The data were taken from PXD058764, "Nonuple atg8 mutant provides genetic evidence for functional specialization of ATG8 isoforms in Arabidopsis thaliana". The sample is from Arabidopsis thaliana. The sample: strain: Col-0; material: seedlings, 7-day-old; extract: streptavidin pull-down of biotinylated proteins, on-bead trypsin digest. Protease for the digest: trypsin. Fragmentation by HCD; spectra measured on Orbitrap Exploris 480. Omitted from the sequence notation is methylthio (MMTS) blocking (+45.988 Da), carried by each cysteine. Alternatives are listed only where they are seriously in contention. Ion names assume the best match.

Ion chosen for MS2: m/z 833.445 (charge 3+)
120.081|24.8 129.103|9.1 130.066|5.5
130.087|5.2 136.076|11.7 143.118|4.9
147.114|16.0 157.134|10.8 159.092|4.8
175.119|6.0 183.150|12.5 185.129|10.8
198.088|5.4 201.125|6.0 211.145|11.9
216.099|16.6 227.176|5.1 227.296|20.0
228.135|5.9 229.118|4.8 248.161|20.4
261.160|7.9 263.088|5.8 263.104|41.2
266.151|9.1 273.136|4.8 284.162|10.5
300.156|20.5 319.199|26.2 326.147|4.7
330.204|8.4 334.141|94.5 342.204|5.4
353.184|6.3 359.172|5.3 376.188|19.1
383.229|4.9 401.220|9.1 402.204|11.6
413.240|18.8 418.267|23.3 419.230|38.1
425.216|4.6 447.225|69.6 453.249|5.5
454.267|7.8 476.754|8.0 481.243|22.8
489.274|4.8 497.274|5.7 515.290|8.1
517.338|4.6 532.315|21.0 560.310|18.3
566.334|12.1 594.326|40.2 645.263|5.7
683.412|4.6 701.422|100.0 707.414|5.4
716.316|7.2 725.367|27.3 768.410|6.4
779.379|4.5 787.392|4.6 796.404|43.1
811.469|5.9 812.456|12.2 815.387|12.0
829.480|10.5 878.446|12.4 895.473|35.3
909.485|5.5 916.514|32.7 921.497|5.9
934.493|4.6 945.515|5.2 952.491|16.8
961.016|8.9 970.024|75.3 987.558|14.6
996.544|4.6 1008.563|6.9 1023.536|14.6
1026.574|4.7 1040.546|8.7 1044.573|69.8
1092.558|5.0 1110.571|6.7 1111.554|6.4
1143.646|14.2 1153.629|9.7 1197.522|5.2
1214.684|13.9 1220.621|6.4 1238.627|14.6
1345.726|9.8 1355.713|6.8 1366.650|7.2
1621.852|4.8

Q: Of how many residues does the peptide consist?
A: Length: 26 residues.

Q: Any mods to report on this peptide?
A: No, there is none to report.

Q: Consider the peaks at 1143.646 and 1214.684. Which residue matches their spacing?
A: The spacing comes out at 71.038. That corresponds to alanine (A), residue mass 71.037.

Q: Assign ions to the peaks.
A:
Imm-F	120.08
y1-H2O	129.10
y1-NH3	130.09
y1	147.11
internal-AI-CO	157.13
internal-LP-CO	183.15
internal-AI	185.13
internal-SQ-H2O	198.09
y4-NH3²⁺	201.13
internal-LP	211.15
internal-SQ	216.10
internal-IL	227.18
internal-AVG	228.14
y2	248.16
b2	263.10
internal-PSV-H2O	266.15
internal-PSV	284.16
internal-DAI	300.16
y3	319.20
b3	334.14
internal-PPGT	353.18
internal-PSVV	383.23
internal-DAIL	413.24
y4	418.27
a4	419.23
b4	447.23
internal-PSVVA	454.27
internal-PPGTGA	481.24
internal-PGTGAI	497.27
y5	517.34
a5	532.32
b5	560.31
y7-H2O	683.41
y7	701.42
y8-H2O	811.47
y8-NH3	812.46
y8	829.48
y9	916.51
y20²⁺	921.50
y21-H2O²⁺	961.02
y21²⁺	970.02
y10	987.56
y22²⁺	1026.57
b11	1040.55
y11	1044.57
y12	1143.65
b12	1153.63
y13	1214.68
y14	1345.73
b14	1355.71

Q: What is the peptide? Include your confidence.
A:
  FDAILPPGTGAIMAVGASQPSVVATK | highly likely, 90%

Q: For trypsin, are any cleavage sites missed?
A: It has none.